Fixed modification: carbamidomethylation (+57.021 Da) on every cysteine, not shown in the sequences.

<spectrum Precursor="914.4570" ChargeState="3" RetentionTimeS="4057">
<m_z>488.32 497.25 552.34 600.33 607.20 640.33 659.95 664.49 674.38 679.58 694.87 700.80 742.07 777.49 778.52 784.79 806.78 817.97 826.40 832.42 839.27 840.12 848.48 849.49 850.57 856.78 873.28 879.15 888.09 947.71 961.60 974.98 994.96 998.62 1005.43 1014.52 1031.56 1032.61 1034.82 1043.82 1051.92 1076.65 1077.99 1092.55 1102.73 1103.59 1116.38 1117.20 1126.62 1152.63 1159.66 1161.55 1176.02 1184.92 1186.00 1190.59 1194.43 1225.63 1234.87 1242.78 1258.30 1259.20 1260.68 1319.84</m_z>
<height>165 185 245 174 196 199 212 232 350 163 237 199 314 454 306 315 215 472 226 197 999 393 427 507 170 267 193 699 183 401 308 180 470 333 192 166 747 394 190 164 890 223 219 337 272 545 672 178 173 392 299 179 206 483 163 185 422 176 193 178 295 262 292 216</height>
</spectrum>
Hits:
- IIFHENYNAGTYQNDIALIEM[Oxidation]KK: 99%
Molecular formula: C123H189N31O38S | Calculated mass: 2740.3531 Da | Stretches of unproven order: Y7-N8, A9-G10, I19-K23
Labelled peaks:
b5	640.33
y11(2+)	659.95
y5	664.49
y6	777.49
y21(3+)	839.27
y7	848.48
b16(2+)	947.71
y8	961.60
y17(2+)	994.96
b8-NH3	1014.52
b8	1031.56
b8 M+1	1032.61
y18(2+)	1051.92
y9	1076.65
y19(2+)	1116.38
b10	1159.66
y20(2+)	1184.92
y10	1190.59
y21(2+)	1258.30
b11	1260.68

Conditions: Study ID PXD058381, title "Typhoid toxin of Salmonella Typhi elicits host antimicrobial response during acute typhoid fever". This sample is of Homo sapiens origin. The sample: material: blood plasma, immunodepleted of 14 abundant proteins. The peptides result from digestion with trypsin. The measurements used LTQ Orbitrap Elite as the mass spectrometer and CID for fragmentation. Expect fragment mass errors of up to 0.5 m/z.